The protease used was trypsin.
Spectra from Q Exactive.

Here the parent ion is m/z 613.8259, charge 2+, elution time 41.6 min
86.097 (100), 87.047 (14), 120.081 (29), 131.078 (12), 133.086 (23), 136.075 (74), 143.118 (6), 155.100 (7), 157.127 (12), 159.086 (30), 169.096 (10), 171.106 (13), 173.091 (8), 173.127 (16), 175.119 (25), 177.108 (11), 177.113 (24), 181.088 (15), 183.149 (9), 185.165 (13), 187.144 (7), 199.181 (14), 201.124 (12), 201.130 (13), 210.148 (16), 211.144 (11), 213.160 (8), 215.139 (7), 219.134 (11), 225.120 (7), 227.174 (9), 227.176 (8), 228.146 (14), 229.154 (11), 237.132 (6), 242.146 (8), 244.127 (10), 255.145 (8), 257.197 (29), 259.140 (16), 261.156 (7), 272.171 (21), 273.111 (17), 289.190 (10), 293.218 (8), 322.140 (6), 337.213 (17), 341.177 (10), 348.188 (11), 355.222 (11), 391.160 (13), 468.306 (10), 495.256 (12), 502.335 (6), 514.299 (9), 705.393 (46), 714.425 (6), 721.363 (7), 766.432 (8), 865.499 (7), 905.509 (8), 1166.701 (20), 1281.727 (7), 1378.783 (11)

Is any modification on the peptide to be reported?
No, there is none to report.

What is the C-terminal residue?
It is lysine (K).

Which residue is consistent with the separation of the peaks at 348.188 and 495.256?
Spacing 147.068 -> phenylalanine (F), residue mass 147.068.

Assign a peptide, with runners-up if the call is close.
1. TGYSIPLFSNK (0.99)

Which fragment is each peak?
{"261.156": "y2", "348.188": "y3", "495.256": "y4", "705.393": "y6", "905.509": "y8", "322.140": "b3", "244.127": "y2-NH3", "391.160": "b4-H2O", "86.097": "imm L/I", "120.081": "imm F", "136.075": "imm Y"}